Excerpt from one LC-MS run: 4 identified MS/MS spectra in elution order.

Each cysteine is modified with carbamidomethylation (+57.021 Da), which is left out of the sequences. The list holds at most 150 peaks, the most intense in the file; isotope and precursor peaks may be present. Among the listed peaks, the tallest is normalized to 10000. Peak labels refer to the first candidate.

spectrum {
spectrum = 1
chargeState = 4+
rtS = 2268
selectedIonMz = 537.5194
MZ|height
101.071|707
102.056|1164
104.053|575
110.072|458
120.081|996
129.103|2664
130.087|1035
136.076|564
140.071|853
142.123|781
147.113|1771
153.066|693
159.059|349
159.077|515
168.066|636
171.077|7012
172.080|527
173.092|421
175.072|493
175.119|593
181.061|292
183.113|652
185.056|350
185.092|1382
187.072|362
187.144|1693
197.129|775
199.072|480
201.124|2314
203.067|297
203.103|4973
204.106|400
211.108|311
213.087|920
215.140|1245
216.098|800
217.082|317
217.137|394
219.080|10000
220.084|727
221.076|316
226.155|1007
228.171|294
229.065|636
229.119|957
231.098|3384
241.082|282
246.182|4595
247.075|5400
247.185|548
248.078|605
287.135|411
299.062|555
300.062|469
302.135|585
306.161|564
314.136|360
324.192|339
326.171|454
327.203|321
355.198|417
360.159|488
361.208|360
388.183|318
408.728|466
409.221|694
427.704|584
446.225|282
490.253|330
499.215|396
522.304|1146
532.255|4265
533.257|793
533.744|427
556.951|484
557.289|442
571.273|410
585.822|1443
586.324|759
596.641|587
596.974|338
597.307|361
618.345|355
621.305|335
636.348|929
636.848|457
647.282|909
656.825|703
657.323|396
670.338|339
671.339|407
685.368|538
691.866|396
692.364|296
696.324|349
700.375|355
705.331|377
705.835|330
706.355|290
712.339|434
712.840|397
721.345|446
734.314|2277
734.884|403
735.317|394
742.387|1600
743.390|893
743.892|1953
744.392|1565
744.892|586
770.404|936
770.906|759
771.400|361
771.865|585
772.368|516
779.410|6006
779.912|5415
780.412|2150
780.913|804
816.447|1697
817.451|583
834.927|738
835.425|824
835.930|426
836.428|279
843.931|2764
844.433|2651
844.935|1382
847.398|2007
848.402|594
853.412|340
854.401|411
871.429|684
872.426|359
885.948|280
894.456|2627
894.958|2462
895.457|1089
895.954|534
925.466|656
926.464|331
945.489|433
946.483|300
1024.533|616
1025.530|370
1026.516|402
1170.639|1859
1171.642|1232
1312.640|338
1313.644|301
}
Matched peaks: y1 (147.113) | y2 (246.182) | y3 (361.208) | y4 (490.253) | y5 (618.345) | y7 (816.447) | y7²⁺ (408.728) | y8 (945.489) | y10 (1170.639) | y10²⁺ (585.822) | y11²⁺ (636.348) | y12²⁺ (700.375) | y13²⁺ (743.892) | y14²⁺ (779.410) | y15²⁺ (843.931) | y16²⁺ (894.456) | y16³⁺ (596.641) | b2 (247.075) | b3 (360.159) | y1-H2O (129.103) | y1-NH3 (130.087) | y2-H2O (228.171) | y12-NH3²⁺ (691.866) | y13-H2O²⁺ (734.884) | y14-H2O²⁺ (770.404) | y15-H2O²⁺ (834.927) | y15-NH3²⁺ (835.425) | y16-NH3²⁺ (885.948) | b2-H2O (229.065) | a2 (219.080) | internal-AS (159.077) | internal-IT-CO (187.144) | internal-IT-H2O (197.129) | internal-TE-CO (203.103) | internal-TE-H2O (213.087) | internal-IT (215.140) | internal-SQ (216.098) | internal-PK (226.155) | internal-TE (231.098) | internal-ASQ (287.135) | internal-TEA (302.135) | internal-TPK (327.203) | internal-PKE (355.198) | internal-ASQT (388.183) | internal-PTKED (571.273) | internal-PTKEDV (670.338) | imm(Q) (101.071) | imm(E) (102.056) | imm(M) (104.053) | internal-TE-CO 13C (204.106) | a2 13C (220.084) | y2 13C (247.185) | b2 13C (248.078) | y10²⁺ 13C (586.324) | y16³⁺ 13C (596.974) | y16³⁺ 13C2 (597.307) | y11²⁺ 13C (636.848) | y12-NH3²⁺ 13C (692.364) | y13²⁺ 13C (744.392) | y13²⁺ 13C2 (744.892) | y14-H2O²⁺ 13C (770.906) | y14-H2O²⁺ 13C2 (771.400) | y14²⁺ 13C (779.912) | y14²⁺ 13C2 (780.412) | y14²⁺ 13C3 (780.913) | y7 13C (817.451) | y15-NH3²⁺ 13C (835.930) | y15-NH3²⁺ 13C2 (836.428) | y15²⁺ 13C (844.433) | y15²⁺ 13C2 (844.935) | y16²⁺ 13C (894.958) | y16²⁺ 13C2 (895.457) | y16²⁺ 13C3 (895.954) | y10 13C (1171.642)
Suggested sequence: DMITEASQTPKEPTKEDVK (99%)
Chemical formula: C90H151N23O35S | Species: Homo sapiens

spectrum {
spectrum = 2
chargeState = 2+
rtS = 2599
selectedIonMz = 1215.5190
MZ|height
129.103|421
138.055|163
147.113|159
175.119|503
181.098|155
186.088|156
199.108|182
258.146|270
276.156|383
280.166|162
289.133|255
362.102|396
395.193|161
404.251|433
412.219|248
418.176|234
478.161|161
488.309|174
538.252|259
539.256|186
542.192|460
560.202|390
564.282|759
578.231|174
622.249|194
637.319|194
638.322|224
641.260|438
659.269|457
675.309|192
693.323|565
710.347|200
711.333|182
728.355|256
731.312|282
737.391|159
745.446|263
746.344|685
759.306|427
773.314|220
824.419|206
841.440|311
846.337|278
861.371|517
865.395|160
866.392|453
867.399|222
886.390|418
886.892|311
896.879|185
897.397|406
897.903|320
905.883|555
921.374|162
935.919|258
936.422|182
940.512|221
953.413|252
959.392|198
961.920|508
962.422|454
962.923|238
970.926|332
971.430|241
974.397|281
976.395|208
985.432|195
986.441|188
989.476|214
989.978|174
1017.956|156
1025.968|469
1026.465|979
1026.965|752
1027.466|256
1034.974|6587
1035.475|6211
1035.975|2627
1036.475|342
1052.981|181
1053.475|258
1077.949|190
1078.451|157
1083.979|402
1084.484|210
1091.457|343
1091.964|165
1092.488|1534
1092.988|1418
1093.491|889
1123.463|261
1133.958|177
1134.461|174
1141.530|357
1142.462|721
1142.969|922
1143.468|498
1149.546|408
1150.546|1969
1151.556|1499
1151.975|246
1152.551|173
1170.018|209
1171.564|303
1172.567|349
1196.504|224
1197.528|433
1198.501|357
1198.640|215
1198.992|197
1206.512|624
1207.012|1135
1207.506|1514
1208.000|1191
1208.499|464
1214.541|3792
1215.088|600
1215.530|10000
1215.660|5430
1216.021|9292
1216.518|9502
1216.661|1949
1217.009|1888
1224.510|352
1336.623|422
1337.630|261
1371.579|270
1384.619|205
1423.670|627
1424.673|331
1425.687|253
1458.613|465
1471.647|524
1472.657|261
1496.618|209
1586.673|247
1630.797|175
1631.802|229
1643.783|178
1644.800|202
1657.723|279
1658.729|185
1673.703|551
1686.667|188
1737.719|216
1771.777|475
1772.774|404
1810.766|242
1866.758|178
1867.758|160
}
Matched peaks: y1 (147.113) | y2 (276.156) | y3 (404.251) | y4 (564.282) | y5 (693.323) | y7 (985.432) | y8 (1141.530) | y10 (1384.619) | y11 (1471.647) | y12 (1657.723) | y13 (1771.777) | y13²⁺ (886.390) | y14²⁺ (935.919) | y16²⁺ (1034.974) | y17²⁺ (1092.488) | b3 (362.102) | b5 (560.202) | b6 (659.269) | b7 (773.314) | b8 (959.392) | b14 (1737.719) | b15 (1866.758) | b17²⁺ (1077.949) | b18²⁺ (1142.462) | y1-H2O (129.103) | y2-H2O (258.146) | y5-H2O (675.309) | y16-H2O²⁺ (1025.968) | y16-NH3²⁺ (1026.465) | y17-NH3²⁺ (1083.979) | b5-H2O (542.192) | b6-H2O (641.260) | b18-NH3²⁺ (1133.958) | parent-H2O²⁺ (1206.512) | parent-NH3²⁺ (1207.012) | parent²⁺ (1215.530) | internal-PT-H2O (181.098) | internal-PT (199.108) | internal-CK (289.133) | internal-PTVN (412.219) | internal-ECK (418.176) | y13²⁺ 13C (886.892) | y14²⁺ 13C (936.422) | y7 13C (986.441) | y16-NH3²⁺ 13C (1026.965) | y16-NH3²⁺ 13C2 (1027.466) | y16²⁺ 13C (1035.475) | y16²⁺ 13C2 (1035.975) | y16²⁺ 13C3 (1036.475) | b17²⁺ 13C (1078.451) | y17-NH3²⁺ 13C (1084.484) | y17²⁺ 13C (1092.988) | y17²⁺ 13C2 (1093.491) | b18-NH3²⁺ 13C (1134.461) | b18²⁺ 13C (1142.969) | b18²⁺ 13C2 (1143.468) | parent-NH3²⁺ 13C (1207.506) | parent-NH3²⁺ 13C2 (1208.000) | parent-NH3²⁺ 13C3 (1208.499) | parent²⁺ 13C (1216.021) | parent²⁺ 13C2 (1216.518) | parent²⁺ 13C3 (1217.009) | y11 13C (1472.657) | y12 13C (1658.729) | y13 13C (1772.774) | b15 13C (1867.758)
Suggested sequence: MDDPTVNWSNERYEECKEK (99%)
Chemical formula: C101H152N28O38S2 | Species: Homo sapiens

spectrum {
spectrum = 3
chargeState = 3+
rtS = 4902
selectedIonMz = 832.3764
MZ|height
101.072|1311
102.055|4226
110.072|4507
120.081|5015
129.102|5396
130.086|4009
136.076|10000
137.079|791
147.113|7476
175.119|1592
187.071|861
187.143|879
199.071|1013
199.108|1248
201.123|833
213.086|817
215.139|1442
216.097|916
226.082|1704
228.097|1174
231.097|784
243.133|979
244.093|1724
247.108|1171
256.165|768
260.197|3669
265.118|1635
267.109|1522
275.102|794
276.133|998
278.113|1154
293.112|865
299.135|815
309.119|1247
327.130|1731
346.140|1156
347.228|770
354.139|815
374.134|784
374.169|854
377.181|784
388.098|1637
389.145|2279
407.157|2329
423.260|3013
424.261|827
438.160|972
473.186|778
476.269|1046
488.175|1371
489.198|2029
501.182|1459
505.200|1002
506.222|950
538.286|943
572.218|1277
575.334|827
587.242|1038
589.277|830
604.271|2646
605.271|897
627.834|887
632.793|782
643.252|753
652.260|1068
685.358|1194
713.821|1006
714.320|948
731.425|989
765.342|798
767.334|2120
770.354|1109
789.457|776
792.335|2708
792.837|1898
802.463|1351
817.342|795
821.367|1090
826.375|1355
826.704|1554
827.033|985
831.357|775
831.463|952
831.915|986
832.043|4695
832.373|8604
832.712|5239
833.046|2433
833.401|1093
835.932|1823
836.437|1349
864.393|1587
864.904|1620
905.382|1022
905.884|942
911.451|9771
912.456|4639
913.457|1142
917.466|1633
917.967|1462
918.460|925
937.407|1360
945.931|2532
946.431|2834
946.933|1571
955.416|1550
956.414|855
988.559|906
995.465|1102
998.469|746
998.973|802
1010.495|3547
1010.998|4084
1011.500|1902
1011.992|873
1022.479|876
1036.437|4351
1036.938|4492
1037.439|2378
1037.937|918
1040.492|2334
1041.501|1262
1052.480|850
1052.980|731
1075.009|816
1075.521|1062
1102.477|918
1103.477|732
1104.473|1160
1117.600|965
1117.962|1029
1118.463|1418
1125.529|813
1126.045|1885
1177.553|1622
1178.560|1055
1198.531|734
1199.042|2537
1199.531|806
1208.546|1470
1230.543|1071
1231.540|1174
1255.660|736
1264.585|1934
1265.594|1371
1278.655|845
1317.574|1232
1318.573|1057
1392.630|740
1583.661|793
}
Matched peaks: y1 (147.113) | y2 (260.197) | y3 (423.260) | y4 (538.286) | y5 (685.358) | y7 (911.451) | y8 (1040.492) | y9 (1177.553) | y9²⁺ (589.277) | y10 (1264.585) | y10²⁺ (632.793) | y11 (1392.630) | y12²⁺ (770.354) | y14²⁺ (864.393) | y15²⁺ (945.931) | y16²⁺ (995.465) | y17²⁺ (1052.480) | y19²⁺ (1198.531) | y1-H2O (129.102) | y1-NH3 (130.086) | y8-H2O (1022.479) | b3-H2O (374.134) | b4-H2O (488.175) | b5-H2O (587.242) | parent-H2O³⁺ (826.375) | parent³⁺ (832.373) | internal-QS (216.097) | internal-EY-CO (265.118) | internal-HE (267.109) | internal-EY-H2O (275.102) | internal-FQ (276.133) | internal-YN (278.113) | internal-EY (293.112) | internal-SHE (354.139) | internal-PEF (374.169) | internal-YNV (377.181) | internal-EYN-H2O (389.145) | internal-EYN (407.157) | internal-PEFD (489.198) | internal-EYNV (506.222) | internal-PEFDY (652.260) | internal-PEFDYL (765.342) | imm(Q) (101.072) | imm(E) (102.055) | imm(H) (110.072) | imm(F) (120.081) | imm(Y) (136.076) | imm(Y) 13C (137.079) | y3 13C (424.261) | parent-H2O³⁺ 13C (826.704) | parent-H2O³⁺ 13C2 (827.033) | parent³⁺ 13C (832.712) | parent³⁺ 13C2 (833.046) | y7 13C (912.456) | y7 13C2 (913.457) | y15²⁺ 13C (946.431) | y15²⁺ 13C2 (946.933) | y8 13C (1041.501) | y17²⁺ 13C (1052.980) | y9 13C (1178.560) | y10 13C (1265.594)
Suggested sequence: [+42.0106]-GEYNVYSTFQSHEPEFDYLK (99%)
Chemical formula: C115H155N25O38

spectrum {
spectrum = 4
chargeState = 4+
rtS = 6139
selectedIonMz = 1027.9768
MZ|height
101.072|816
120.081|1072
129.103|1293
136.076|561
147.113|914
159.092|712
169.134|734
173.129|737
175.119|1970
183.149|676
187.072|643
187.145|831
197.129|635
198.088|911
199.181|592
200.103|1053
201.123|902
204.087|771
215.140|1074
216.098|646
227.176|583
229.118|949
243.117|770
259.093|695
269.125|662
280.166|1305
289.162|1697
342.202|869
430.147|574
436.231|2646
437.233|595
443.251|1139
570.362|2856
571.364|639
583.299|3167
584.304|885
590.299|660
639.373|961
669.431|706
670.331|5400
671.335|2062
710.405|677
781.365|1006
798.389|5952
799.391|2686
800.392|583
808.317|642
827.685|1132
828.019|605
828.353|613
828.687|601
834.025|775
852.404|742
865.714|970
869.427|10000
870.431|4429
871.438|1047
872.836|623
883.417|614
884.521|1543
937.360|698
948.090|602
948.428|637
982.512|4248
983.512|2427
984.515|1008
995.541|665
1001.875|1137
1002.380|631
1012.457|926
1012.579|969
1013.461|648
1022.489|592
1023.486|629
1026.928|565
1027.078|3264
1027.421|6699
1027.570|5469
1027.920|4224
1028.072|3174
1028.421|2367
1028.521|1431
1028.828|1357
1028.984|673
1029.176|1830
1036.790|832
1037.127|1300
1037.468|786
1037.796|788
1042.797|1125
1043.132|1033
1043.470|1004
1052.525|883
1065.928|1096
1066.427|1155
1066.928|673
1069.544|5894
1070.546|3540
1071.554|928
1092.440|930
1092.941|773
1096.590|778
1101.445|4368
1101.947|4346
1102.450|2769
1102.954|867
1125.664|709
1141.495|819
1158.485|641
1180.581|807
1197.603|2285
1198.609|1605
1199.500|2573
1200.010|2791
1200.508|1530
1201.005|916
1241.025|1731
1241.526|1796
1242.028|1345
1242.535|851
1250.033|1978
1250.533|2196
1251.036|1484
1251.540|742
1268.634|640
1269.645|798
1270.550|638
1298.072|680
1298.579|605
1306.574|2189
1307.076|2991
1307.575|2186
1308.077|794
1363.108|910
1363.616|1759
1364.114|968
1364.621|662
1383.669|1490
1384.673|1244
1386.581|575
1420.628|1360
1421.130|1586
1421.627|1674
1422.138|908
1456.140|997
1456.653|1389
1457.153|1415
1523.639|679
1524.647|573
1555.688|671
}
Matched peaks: y1 (175.119) | y2 (289.162) | y3 (436.231) | y4 (583.299) | y5 (670.331) | y6 (798.389) | y7 (869.427) | y8 (982.512) | y9 (1069.544) | y10 (1197.603) | y11 (1268.634) | y12 (1383.669) | b7 (883.417) | b8 (1012.457) | b9 (1141.495) | b10 (1270.550) | b13²⁺ (808.317) | b14²⁺ (872.836) | b15²⁺ (937.360) | b16²⁺ (1001.875) | b17²⁺ (1065.928) | b18²⁺ (1101.445) | b20²⁺ (1199.500) | b21²⁺ (1250.033) | b22²⁺ (1306.574) | b23²⁺ (1363.108) | b24²⁺ (1420.628) | b25²⁺ (1456.140) | b27³⁺ (1042.797) | y6-NH3 (781.365) | y7-NH3 (852.404) | y9-NH3 (1052.525) | y10-NH3 (1180.581) | y10-H2O²⁺ (590.299) | b18-H2O²⁺ (1092.440) | b21-H2O²⁺ (1241.025) | a2 (183.149) | internal-PV-CO (169.134) | internal-VT-CO (173.129) | internal-DA (187.072) | internal-TL-CO (187.145) | internal-PV (197.129) | internal-QS-H2O (198.088) | internal-LL-CO (199.181) | internal-AQ (200.103) | internal-VT (201.123) | internal-TL (215.140) | internal-QS (216.098) | internal-LL (227.176) | internal-LD (229.118) | internal-EE (259.093) | internal-LLD (342.202) | internal-TLLD (443.251) | internal-PVTLLD (639.373) | imm(Q) (101.072) | imm(F) (120.081) | y3 13C (437.233) | y4 13C (584.304) | y5 13C (671.335) | y6 13C (799.391) | y6 13C2 (800.392) | y7 13C (870.431) | y7 13C2 (871.438) | y8 13C (983.512) | y8 13C2 (984.515) | b16²⁺ 13C (1002.380) | b8 13C (1013.461) | b27³⁺ 13C (1043.132) | b27³⁺ 13C2 (1043.470) | b17²⁺ 13C (1066.427) | b17²⁺ 13C2 (1066.928) | y9 13C (1070.546) | y9 13C2 (1071.554) | b18-H2O²⁺ 13C (1092.941) | b18²⁺ 13C (1101.947) | b18²⁺ 13C2 (1102.450) | b18²⁺ 13C3 (1102.954) | y10 13C (1198.609) | b20²⁺ 13C (1200.010) | b20²⁺ 13C2 (1200.508) | b20²⁺ 13C3 (1201.005) | b21-H2O²⁺ 13C (1241.526) | b21-H2O²⁺ 13C2 (1242.028) | b21-H2O²⁺ 13C3 (1242.535) | b21²⁺ 13C (1250.533) | b21²⁺ 13C2 (1251.036) | b21²⁺ 13C3 (1251.540) | y11 13C (1269.645) | b22²⁺ 13C (1307.076) | b22²⁺ 13C2 (1307.575) | b22²⁺ 13C3 (1308.077) | b23²⁺ 13C (1363.616) | b23²⁺ 13C2 (1364.114) | b23²⁺ 13C3 (1364.621) | y12 13C (1384.673) | b24²⁺ 13C (1421.130) | b24²⁺ 13C2 (1421.627) | b24²⁺ 13C3 (1422.138) | b25²⁺ 13C (1456.653) | b25²⁺ 13C2 (1457.153)
Suggested sequence: LPREEEEEEEDDDEEEKAPVTLLDAQSLAQSFFNR picked at isotope +1 (90%)
Chemical formula: C174H267N45O70 | Species: Homo sapiens

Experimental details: Source species: Homo sapiens. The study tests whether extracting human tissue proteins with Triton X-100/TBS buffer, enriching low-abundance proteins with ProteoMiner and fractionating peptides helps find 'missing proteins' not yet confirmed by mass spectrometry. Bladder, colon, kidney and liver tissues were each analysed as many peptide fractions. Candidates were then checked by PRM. Recorded for this sample: material: bladder tissue; method: LC-MS/MS, Q Exactive HF. Digested with trypsin. The fragments were produced by HCD.